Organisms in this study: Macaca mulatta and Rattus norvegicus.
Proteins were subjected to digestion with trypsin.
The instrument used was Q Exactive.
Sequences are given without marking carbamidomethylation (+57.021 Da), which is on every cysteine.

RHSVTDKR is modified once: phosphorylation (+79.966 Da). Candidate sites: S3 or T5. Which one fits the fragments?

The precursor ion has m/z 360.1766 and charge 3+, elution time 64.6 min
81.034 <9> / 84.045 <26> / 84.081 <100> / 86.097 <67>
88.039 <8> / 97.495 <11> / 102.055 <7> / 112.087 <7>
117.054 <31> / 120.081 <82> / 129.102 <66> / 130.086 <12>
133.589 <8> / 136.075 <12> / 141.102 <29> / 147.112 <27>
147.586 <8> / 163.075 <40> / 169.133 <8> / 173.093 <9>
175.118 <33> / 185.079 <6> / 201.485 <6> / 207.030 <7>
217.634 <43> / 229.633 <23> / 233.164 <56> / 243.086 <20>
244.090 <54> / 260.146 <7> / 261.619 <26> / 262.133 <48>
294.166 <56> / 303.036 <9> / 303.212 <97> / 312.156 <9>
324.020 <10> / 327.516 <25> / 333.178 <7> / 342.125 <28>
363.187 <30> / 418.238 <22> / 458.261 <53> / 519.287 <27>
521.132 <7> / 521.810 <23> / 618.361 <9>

Compatible with y4++ at 260.146, y4 at 519.287 and y5 at 618.361: S3. Not compatible: T5. Site = S3; peptide = RHS[Phospho]VTDKR.

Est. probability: 99%
Peaks accounted for:
* 175.118 = y1
* 303.212 = y2
* 418.238 = y3
* 519.287 = y4
* 260.146 = y4++
* 618.361 = y5
* 294.166 = b2
* 147.586 = b2++
* 363.187 = b3-H3PO4
* 327.516 = parent-H3PO4+++
* 84.081 = immonium K-NH3
* 88.039 = immonium D
* 112.087 = immonium R-NH3